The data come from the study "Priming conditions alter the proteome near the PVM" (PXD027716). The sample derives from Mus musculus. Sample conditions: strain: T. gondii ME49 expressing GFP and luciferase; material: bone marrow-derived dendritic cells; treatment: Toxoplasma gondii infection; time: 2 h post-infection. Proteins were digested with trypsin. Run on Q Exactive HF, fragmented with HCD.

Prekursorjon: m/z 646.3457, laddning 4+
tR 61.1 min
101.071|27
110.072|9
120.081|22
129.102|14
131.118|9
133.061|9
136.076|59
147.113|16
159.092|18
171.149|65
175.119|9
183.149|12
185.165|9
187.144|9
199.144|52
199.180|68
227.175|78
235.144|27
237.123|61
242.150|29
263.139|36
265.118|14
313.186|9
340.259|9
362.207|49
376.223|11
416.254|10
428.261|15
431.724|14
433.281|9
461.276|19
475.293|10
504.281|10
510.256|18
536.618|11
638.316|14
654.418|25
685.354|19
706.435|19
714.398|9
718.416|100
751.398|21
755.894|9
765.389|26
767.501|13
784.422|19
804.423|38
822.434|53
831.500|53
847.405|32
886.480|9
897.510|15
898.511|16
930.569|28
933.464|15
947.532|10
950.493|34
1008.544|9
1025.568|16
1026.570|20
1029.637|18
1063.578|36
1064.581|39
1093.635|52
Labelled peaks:
175.119  y1 +R
755.894  y13^2
804.423  y14^2 +P
536.618  y14^3
765.389  b7
431.724  b8^2 +P
822.434  b15^2
886.480  b16^2 +K
110.072  imm H
Match: PRPELDGPLPTVEELKEALEHGR
Confidence: 70%
Close rivals: other 30%
Neutral mass: 2581.354 Da